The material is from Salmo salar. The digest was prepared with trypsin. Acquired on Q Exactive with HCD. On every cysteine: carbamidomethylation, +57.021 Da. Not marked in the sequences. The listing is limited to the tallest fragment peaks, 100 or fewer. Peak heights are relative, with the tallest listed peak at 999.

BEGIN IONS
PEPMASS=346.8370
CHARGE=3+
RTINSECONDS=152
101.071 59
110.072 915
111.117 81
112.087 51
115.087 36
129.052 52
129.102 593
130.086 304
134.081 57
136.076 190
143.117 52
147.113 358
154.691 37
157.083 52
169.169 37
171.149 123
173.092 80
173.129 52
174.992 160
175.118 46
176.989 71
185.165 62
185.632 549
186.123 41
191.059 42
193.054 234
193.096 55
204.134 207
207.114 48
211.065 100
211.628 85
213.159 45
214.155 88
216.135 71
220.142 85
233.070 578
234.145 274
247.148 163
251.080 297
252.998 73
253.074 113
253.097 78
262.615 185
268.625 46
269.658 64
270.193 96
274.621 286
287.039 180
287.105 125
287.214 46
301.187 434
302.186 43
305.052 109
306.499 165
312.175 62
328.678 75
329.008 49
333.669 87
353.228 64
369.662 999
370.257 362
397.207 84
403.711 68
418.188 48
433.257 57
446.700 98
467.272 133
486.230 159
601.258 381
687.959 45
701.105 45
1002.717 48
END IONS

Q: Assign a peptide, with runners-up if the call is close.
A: HDDRVDPGK (0.98)

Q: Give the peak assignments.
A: 110.072 = H immonium | 112.087 = R-17 immonium | 129.102 = y1-18 | 130.086 = y1-17 | 147.113 = y1 | 186.123 = y2-18 | 204.134 = y2 | 253.097 = b2 | 262.615 = b4(2+) | 301.187 = y3 | 369.662 = b6(2+) | 418.188 = b7(2+) | 446.700 = b8(2+) | 486.230 = int. DDRV

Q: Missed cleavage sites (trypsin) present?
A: The number of missed sites is 1: after R4.

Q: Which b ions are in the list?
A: b2, b4, b6, b7 and b8.